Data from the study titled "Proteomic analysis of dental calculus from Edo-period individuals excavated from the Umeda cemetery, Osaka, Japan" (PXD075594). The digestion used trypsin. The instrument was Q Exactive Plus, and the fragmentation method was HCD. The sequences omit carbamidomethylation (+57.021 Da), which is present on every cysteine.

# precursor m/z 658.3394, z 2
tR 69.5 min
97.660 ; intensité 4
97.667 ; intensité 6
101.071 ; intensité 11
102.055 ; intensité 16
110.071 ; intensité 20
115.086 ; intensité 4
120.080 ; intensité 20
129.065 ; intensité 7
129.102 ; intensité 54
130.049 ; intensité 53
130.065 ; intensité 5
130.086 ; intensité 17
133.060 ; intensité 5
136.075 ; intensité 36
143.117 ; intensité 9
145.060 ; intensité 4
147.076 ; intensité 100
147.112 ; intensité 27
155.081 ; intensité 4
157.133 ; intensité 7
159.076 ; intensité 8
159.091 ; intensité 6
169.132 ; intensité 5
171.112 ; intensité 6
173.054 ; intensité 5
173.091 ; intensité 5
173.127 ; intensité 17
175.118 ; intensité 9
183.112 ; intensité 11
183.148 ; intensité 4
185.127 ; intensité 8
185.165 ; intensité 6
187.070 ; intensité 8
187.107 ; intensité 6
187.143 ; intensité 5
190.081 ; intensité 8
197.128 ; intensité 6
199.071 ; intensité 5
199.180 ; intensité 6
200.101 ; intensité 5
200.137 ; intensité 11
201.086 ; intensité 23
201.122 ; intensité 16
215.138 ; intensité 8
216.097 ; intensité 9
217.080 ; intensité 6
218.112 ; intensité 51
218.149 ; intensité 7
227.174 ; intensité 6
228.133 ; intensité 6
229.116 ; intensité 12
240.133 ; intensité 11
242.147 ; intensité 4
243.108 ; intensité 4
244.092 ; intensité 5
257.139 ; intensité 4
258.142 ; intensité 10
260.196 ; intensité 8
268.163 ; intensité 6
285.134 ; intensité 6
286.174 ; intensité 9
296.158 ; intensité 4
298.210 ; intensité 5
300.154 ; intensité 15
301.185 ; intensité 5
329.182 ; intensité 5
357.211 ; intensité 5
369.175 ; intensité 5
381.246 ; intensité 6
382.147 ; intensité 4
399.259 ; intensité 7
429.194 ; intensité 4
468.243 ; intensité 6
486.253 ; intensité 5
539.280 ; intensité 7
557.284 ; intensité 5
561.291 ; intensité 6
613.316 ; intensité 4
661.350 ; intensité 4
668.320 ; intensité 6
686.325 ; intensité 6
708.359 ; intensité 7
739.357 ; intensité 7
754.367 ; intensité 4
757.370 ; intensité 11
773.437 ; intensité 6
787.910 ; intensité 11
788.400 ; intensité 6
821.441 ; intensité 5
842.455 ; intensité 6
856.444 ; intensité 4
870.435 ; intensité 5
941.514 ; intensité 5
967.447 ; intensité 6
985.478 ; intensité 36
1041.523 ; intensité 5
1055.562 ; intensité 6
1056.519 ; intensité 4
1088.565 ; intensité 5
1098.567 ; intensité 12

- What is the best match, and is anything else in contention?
  1) EKVEAEALDIAQ (0.95)

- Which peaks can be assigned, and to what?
  y1 147.076 | y2 218.112 | b2 258.142 | b3 357.211 | b4 486.253 | b5 557.284 | b6 686.325 | b7 757.370 | b9 985.478 | b10 1098.567 | y1-H2O 129.065 | y1-NH3 130.049 | y2-H2O 200.101 | y2-NH3 201.086 | y4-NH3 429.194 | y6-NH3 613.316 | b2-H2O 240.133 | b4-H2O 468.243 | b5-H2O 539.280 | b6-H2O 668.320 | b7-H2O 739.357 | a1 102.055 | int. VEA 300.154 | immonium Q 101.071

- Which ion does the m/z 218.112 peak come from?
  It is y2 at m/z 218.112: the last 2 residues (AQ), charge 1+.

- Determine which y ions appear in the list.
  y1 and y2.